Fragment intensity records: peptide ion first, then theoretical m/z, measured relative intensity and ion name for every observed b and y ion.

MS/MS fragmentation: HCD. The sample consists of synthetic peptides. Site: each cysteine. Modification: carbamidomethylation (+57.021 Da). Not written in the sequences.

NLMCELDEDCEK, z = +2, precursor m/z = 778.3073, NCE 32
147.11	0.080 "y1"
228.13	1.000 "b2"
276.16	0.060 "y2"
359.17	0.500 "b3"
436.19	0.390 "y3"
519.21	0.030 "b4"
551.21	0.340 "y4"
599.22	0.090 "y9(2+)"
648.25	0.040 "b5"
664.74	0.040 "y10(2+)"
680.26	0.410 "y5"
761.33	0.010 "b6"
795.28	0.630 "y6"
908.37	0.540 "y7"
1037.41	0.490 "y8"
1197.44	0.920 "y9"
1328.48	0.670 "y10"

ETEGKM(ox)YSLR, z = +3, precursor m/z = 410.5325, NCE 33
175.12	0.570 "y1"
231.10	0.080 "b2"
288.20	0.400 "y2"
343.17	0.010 "y5(2+)"
375.24	0.910 "y3"
407.22	0.130 "y6(2+)"
435.73	0.330 "y7(2+)"
500.25	0.070 "y8(2+)"
538.30	1.000 "y4"
550.77	0.050 "y9(2+)"
685.33	0.370 "y5"
813.43	0.020 "y6"
870.45	0.030 "y7"

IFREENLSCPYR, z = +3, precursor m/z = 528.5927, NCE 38
175.12	0.410 "y1"
218.12	0.100 "y3(2+)"
261.16	0.020 "b2"
298.14	0.010 "y4(2+)"
338.18	0.150 "y2"
395.20	0.060 "b6(2+)"
417.26	0.030 "b3"
435.24	0.990 "y3"
451.74	0.010 "b7(2+)"
546.30	0.040 "b4"
595.27	0.640 "y4"
662.31	0.080 "y10(2+)"
675.35	0.310 "b5"
682.30	0.930 "y5"
735.84	0.240 "y11(2+)"
789.39	1.000 "b6"
795.38	0.080 "y6"
902.47	0.090 "b7"
909.42	0.050 "y7"
989.51	0.050 "b8"

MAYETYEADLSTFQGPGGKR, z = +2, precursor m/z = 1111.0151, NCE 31
175.12	0.210 "y1"
203.08	0.200 "b2"
303.21	0.040 "y2"
366.15	0.400 "b3"
495.19	0.300 "b4"
514.31	0.320 "y5"
571.33	0.630 "y6"
596.24	0.230 "b5"
699.39	0.310 "y7"
759.30	0.070 "b6"
813.40	0.090 "y15(2+)"
846.46	0.410 "y8"
863.92	0.270 "y16(2+)"
888.34	0.080 "b7"
928.44	0.270 "y17(2+)"
947.51	0.460 "y9"
1009.98	0.270 "y18(2+)"
1034.54	1.000 "y10"
1045.49	0.060 "y19(2+)"
1074.41	0.210 "b9"
1147.62	0.700 "y11"
1262.65	0.670 "y12"
1333.69	0.910 "y13"
1462.73	0.620 "y14"
1625.79	0.340 "y15"
1726.84	0.070 "y16"

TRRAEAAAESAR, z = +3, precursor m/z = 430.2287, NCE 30
175.12	0.610 "y1"
207.63	0.150 "b3(2+)"
243.15	0.040 "b4(2+)"
246.16	0.040 "y2"
267.14	0.090 "y5(2+)"
302.66	0.040 "y6(2+)"
307.67	0.580 "b5(2+)"
333.19	0.770 "y3"
343.19	0.090 "b6(2+)"
378.71	0.120 "b7(2+)"
414.23	0.220 "b8(2+)"
462.23	0.760 "y4"
478.75	0.680 "b9(2+)"
516.27	0.210 "y10(2+)"
522.27	0.680 "b10(2+)"
533.27	1.000 "y5"
557.78	0.460 "b11(2+)"
604.30	0.500 "y6"
675.34	0.400 "y7"
804.38	0.070 "y8"
875.42	0.090 "y9"

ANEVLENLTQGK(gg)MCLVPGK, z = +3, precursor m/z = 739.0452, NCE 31
147.11	0.090 "y1"
186.09	0.250 "b2"
204.13	0.080 "y2"
301.19	1.000 "y3"
315.13	0.210 "b3"
400.26	0.060 "y4"
414.20	0.060 "b4"
527.28	0.020 "b5"
552.29	0.030 "y9(2+)"
673.37	0.040 "y6"
780.41	0.030 "y13(2+)"
804.41	0.070 "y7"
844.93	0.050 "y14(2+)"
901.47	0.090 "y15(2+)"
951.00	0.020 "y16(2+)"
1006.50	0.020 "b17(2+)"
1015.52	0.020 "y17(2+)"
1046.55	0.030 "y8"
1103.57	0.070 "y9"
1231.63	0.030 "y10"
1332.68	0.050 "y11"